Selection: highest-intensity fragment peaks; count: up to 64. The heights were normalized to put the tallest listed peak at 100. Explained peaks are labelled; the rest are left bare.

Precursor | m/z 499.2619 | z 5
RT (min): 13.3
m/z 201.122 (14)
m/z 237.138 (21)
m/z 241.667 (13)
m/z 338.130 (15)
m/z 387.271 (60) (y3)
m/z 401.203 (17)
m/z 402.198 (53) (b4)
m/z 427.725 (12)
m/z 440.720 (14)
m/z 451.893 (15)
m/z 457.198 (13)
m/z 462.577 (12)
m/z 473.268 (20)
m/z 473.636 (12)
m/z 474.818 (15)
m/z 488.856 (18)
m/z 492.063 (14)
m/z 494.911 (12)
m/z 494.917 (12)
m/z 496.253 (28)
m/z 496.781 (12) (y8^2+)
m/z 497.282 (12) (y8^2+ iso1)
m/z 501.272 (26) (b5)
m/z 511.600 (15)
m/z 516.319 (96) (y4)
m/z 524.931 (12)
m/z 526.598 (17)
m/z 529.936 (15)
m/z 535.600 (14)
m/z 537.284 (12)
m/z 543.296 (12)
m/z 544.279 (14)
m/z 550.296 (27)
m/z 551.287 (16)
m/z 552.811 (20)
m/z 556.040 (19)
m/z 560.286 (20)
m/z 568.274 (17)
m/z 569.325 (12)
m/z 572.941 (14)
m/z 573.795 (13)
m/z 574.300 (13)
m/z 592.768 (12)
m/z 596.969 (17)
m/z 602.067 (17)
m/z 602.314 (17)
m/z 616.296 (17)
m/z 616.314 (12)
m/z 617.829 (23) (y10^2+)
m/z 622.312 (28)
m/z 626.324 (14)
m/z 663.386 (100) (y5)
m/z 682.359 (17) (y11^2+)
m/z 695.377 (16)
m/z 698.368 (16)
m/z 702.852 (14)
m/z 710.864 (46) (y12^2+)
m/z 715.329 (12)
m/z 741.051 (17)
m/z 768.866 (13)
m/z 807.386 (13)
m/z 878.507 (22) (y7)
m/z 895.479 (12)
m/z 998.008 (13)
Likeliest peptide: SGKEVKGEEKGENQNSKFEVRL
Probability: 0.90
Modifications: none | Formula: C105H174N32O38 | Calculated mass: 2491.2667 Da | Precursor error: +2.6 ppm | Backbone bonds with an ion: 10 of 21 | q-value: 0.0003 | Residues whose order the peaks leave open: S1-E4, K6-K10, N13-Q14, S16-K17, V20-L22

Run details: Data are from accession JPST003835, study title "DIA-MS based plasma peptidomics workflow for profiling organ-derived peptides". The biological material was derived from Mus musculus. Conditions of this sample: material: hippocampus; extract: endogenous peptide extract. A protease was not used on the sample before the peptides were measured. Instrument = timsTOF HT.